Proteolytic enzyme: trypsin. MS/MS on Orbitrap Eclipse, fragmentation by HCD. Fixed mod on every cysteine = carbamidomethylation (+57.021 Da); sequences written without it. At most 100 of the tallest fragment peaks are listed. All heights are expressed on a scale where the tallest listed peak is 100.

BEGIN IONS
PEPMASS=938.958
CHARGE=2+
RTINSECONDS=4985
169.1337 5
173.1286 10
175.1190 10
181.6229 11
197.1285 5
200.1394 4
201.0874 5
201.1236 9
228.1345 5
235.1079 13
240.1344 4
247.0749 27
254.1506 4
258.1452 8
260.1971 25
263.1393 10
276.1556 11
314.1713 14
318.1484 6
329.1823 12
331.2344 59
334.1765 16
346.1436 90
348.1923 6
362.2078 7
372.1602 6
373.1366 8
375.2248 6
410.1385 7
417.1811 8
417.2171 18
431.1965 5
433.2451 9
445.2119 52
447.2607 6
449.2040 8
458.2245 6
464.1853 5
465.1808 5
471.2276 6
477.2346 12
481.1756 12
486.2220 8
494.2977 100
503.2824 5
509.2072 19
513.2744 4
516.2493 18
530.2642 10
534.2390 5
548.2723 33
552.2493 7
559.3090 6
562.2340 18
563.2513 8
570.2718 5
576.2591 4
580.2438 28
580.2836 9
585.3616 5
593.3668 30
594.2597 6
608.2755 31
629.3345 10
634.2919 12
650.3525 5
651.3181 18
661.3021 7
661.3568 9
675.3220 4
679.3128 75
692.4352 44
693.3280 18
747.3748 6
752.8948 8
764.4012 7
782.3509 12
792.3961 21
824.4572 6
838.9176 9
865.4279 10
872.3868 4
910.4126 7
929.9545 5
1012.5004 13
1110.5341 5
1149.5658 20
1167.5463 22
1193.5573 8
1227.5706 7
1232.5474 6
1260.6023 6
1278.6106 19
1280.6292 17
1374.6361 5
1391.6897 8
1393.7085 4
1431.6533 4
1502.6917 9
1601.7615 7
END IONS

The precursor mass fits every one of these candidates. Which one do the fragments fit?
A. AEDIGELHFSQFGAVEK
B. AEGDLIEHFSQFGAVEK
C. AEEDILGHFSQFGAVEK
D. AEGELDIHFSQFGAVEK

B - AEGDLIEHFSQFGAVEK. How many b and y ions does each candidate match? 16 for A, 18 for B, 14 for C and 14 for D.

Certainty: 99%
Ions assigned: 201.0874 -> b2 | 258.1452 -> y2-H2O | 276.1556 -> y2 | 373.1366 -> b4 | 375.2248 -> y3 | 458.2245 -> a5 | 486.2220 -> b5 | 503.2824 -> y5 | 650.3525 -> y6 | 679.3128 -> b12-NH3^2 | 752.8948 -> y13^2 | 838.9176 -> y15^2 | 929.9545 -> precursor-H2O^2 | 1012.5004 -> y9 | 1149.5658 -> y10 | 1227.5706 -> b11 | 1260.6023 -> y11-H2O | 1278.6106 -> y11 | 1374.6361 -> b12 | 1391.6897 -> y12 | 1431.6533 -> b13 | 1502.6917 -> b14 | 1601.7615 -> b15